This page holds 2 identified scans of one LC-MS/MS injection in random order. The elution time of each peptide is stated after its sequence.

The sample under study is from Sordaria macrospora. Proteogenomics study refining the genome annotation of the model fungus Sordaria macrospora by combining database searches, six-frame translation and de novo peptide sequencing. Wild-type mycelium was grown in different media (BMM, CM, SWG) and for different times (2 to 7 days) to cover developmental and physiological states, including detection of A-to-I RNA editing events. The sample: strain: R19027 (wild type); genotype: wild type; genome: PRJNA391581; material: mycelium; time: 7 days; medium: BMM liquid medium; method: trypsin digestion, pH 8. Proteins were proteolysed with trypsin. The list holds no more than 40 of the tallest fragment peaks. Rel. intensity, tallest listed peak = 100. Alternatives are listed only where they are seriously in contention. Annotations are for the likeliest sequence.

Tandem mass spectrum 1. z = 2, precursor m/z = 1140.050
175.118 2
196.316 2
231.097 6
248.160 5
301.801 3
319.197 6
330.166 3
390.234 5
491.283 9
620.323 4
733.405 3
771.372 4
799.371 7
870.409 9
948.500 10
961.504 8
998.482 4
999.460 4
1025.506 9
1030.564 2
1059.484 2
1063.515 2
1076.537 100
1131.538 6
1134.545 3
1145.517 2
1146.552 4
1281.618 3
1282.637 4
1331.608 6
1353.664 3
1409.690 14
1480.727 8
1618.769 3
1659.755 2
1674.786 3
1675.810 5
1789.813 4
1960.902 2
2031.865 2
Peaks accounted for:
1409.690	y14
948.500	y9
491.283	y5
870.409	b8
1480.727	y15
799.371	b7
1331.608	b13
231.097	b2
319.197	y3
1131.538	parent-NH3^2
248.160	y2
390.234	y4
771.372	a7
620.323	y6
998.482	b10
1281.618	y12
1134.545	y11
330.166	b3
1674.786	y17
733.405	y7
1145.517	b11
1960.902	b19
1659.755	b16
1063.515	y10
Possible peptides:
1) TEVQFGHAGAFAN(deam)SQLETAATK (prob. 0.99)
Retention time: 48.2 min

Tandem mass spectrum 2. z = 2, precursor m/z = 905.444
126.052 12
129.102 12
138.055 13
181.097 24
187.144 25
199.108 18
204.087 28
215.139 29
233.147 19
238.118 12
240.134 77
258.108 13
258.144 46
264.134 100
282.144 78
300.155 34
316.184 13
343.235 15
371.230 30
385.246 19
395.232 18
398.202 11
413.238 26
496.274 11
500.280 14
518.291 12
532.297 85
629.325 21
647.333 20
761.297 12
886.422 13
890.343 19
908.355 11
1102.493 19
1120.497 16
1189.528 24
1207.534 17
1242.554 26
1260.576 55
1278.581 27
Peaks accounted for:
532.297	y5
240.134	b3-H2O
1260.576	b12-H2O
258.144	b3
371.230	b4
215.139	y2-H2O
1278.581	b12
413.238	PTTI internal
181.097	PT-H2O internal
1189.528	b11-H2O
629.325	b6-H2O
647.333	b6
1102.493	b10-H2O
233.147	y2
199.108	PT internal
1207.534	b11
1120.497	b10
500.280	b5-H2O
886.422	b8-H2O
316.184	y3-H2O
518.291	b5
Possible peptides:
1) GTVIFEQESESAPTTIT (prob. 0.99)
Retention time: 65.8 min